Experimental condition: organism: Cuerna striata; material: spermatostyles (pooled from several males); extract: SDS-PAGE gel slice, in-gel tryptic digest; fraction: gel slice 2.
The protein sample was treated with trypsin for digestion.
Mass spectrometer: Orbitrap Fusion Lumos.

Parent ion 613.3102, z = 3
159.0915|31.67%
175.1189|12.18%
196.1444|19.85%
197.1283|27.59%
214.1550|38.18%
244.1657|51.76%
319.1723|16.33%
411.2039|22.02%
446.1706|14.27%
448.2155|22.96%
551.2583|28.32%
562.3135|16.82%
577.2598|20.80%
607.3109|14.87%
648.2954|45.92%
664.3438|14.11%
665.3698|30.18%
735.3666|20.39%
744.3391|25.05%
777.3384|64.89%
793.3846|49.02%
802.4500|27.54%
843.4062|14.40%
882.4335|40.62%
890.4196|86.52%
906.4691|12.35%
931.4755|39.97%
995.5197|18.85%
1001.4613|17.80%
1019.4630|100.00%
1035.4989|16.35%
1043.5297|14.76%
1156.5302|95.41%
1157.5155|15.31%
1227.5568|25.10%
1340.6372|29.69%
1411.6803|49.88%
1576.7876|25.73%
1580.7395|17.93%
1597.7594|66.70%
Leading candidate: LC[Carbamidomethyl]GDLGQVLFQTFDPK (confidence 90%)
Mods: carbamidomethylation on C2; Precursor mass error: +0.4 ppm; Bond coverage: 7 of 15; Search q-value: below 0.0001; Observed mass: 1836.909 Da
Ion assignments: 244.1657 [y2+ +PK]; 607.3109 [y5+ +TFD]; 735.3666 [y6+ +Q]; 882.4335 [y7+ +F]; 995.5197 [y8+ +L]; 446.1706 [b4+]; 744.3391 [b7+ +LGQ]; 843.4062 [b8+ +V]